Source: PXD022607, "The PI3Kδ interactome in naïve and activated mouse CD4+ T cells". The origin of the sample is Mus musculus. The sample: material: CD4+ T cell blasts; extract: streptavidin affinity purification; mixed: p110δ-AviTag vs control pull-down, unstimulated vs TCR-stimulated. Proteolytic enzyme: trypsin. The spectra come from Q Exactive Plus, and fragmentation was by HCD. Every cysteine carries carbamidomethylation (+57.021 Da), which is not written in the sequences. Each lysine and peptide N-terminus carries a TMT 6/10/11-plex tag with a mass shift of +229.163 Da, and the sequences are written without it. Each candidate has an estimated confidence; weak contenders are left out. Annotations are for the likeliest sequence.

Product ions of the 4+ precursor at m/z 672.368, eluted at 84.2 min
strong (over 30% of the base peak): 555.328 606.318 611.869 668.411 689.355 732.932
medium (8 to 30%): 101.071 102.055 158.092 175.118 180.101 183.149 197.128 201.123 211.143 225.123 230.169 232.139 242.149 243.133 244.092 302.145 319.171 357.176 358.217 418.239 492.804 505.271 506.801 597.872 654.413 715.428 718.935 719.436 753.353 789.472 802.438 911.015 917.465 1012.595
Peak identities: 175.118 y1 | 232.139 y2 | 319.171 y3 | 418.239 y4 | 505.271 y5 | 606.318 y6 | 753.353 y7 | 715.428 b4 | 358.217 b4^2 | 1012.595 b7 | 506.801 b7^2 | 555.328 b8^2 | 611.869 b9^2 | 668.411 b10^2 | 732.932 b11^2 | 789.472 b12^2 | 911.015 b14^2 | 158.092 y1-NH3 | 302.145 y3-NH3 | 689.355 y7-CH4SO | 802.438 y8-CH4SO | 917.465 y9-CH4SO | 183.149 int(LP-CO) | 201.123 int(SL) | 211.143 int(LP) | 225.123 int(LE-H2O) | 242.149 int(LQ) | 243.133 int(LE) | 244.092 int(QD) | 357.176 int(LQD) | 101.071 immonium Q | 102.055 immonium E | 230.169 tag ion
Assignment: TLRDPSLPLLELQDIM[Oxidation]TSVSGR 99%
Modified residues: oxidation on M16; Theoretical neutral mass: 2685.4574 Da; Share of listed intensity explained: 89%; Backbone bonds with an ion: 15 of 21; Protein match: Acetyl-CoA carboxylase 1 (Acaca, Q5SWU9); Protein positions: 887-908; Taxon: Mus musculus; Neutral mass: 2685.443 Da; Residues whose order the peaks leave open: T1-D4, P5-L7, Q13-D14